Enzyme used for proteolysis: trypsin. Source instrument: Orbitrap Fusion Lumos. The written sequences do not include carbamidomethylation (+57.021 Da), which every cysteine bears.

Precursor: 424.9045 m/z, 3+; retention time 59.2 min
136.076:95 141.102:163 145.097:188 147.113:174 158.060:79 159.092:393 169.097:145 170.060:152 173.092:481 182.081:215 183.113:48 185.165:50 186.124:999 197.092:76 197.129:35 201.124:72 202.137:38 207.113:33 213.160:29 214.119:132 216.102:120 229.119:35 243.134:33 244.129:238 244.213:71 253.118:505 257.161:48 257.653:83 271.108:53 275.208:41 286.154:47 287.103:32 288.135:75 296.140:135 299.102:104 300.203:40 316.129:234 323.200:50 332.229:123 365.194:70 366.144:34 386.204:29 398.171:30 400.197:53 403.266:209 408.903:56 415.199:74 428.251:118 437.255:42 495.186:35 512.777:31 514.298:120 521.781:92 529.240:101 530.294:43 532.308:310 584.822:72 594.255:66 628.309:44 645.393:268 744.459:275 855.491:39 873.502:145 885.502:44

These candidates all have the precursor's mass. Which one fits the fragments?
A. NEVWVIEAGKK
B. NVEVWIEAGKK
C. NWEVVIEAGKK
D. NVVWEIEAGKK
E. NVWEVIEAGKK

Candidate E, NVWEVIEAGKK. Matching b and y ions: 11 for A, 11 for B, 11 for C, 11 for D and 16 for E.

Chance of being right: 99%
Ions assigned: {"a2": 186.12, "Imm-W": 159.09, "y5": 532.31, "y7": 744.46, "y6": 645.39, "int. WE": 316.13, "y4": 403.27, "y1": 147.11, "y8": 873.50, "b2": 214.12, "y3": 332.23, "y5-H2O": 514.30, "y8-H2O(2+)": 428.25, "b4": 529.24, "y9-NH3(2+)": 521.78, "y5-H2O(2+)": 257.65, "b2-NH3": 197.09, "int. WE-CO": 288.14, "int. VWE": 415.20, "int. EV-CO": 201.12, "b3": 400.20, "y6(2+)": 323.20, "int. VI-CO": 185.17, "int. AGK": 257.16, "int. VW": 286.15, "b5": 628.31, "y9(2+)": 530.29, "y8(2+)": 437.26, "y2": 275.21, "y8-H2O": 855.49, "y4(2+)": 202.14, "int. EV": 229.12, "int. IE": 243.13, "int. EAGK": 386.20, "int. VI": 213.16}